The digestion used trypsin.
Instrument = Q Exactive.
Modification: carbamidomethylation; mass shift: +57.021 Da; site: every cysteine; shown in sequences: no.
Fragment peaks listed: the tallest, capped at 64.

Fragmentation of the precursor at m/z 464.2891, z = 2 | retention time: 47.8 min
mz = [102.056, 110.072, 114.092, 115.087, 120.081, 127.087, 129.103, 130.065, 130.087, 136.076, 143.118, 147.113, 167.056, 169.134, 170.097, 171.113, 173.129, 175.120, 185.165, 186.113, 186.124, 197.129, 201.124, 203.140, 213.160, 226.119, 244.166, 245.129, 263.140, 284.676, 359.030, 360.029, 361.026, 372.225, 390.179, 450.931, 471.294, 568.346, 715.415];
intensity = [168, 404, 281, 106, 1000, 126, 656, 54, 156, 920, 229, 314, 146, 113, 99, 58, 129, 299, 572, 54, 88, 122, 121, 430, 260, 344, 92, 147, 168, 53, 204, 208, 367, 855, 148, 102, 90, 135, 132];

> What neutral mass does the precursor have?
Take the m/z, subtract 1.00728, multiply what remains by 2, and you get 926.564 Da.

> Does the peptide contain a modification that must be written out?
No modifications to list.

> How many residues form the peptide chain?
Peptide length = 8 residues.

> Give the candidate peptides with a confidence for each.
LVFPVPQK
Match confidence: 99%

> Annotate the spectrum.
m/z 120.081: imm F
m/z 372.225: y3
m/z 129.103: y1-H2O
m/z 185.165: a2
m/z 147.113: y1
m/z 213.160: b2
m/z 130.087: y1-NH3
m/z 568.346: y5
m/z 715.415: y6
m/z 471.294: y4
m/z 284.676: y5²⁺

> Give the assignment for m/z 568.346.
Ion y5 is the peak at m/z 568.346: the last 5 residues (PVPQK), charge 1+.

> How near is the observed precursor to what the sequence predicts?
The m/z calculates to 464.2867, so the error is +5.1 ppm.

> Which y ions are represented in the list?
y1, y3, y4, y5 and y6.